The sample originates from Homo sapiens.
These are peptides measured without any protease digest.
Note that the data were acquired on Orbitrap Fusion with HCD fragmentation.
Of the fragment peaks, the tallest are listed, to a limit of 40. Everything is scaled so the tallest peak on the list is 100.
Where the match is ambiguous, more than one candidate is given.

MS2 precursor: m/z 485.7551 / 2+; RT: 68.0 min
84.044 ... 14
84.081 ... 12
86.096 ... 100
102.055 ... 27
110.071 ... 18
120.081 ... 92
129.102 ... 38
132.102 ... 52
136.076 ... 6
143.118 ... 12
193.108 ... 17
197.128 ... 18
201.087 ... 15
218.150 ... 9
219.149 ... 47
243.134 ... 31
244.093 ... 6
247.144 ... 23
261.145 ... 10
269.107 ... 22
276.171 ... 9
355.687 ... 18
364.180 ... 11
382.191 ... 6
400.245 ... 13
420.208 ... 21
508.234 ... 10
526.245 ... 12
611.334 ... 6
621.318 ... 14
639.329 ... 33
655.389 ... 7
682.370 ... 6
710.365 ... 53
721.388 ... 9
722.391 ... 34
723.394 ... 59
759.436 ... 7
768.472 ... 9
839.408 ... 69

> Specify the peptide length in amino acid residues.
Length: 9 residues.

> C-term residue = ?
L/I, leucine or isoleucine.

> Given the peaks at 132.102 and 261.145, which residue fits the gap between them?
Observed 129.043, residue mass 129.043, matched to glutamate (E).

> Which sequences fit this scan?
1. HMIGSLAEI [confident]

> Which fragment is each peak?
132.10  y1
261.15  y2
269.11  b2
382.19  b3
526.25  b5
639.33  b6
710.37  b7
355.69  b7^2
839.41  b8
420.21  b8^2
243.13  y2-H2O
364.18  b3-H2O
508.23  b5-H2O
621.32  b6-H2O
611.33  a6
682.37  a7
201.09  int. AE
84.04  immonium E-H2O
86.10  immonium L/I
102.06  immonium E
110.07  immonium H

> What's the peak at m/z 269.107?
Peak at m/z 269.107, assigned b2: the first 2 residues (HM), charge 1+.

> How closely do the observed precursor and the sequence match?
A theoretical m/z of 485.7550 puts the error at +0.3 ppm.

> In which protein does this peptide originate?
Importin-7 (IPO7, O95373), residues 434 to 442.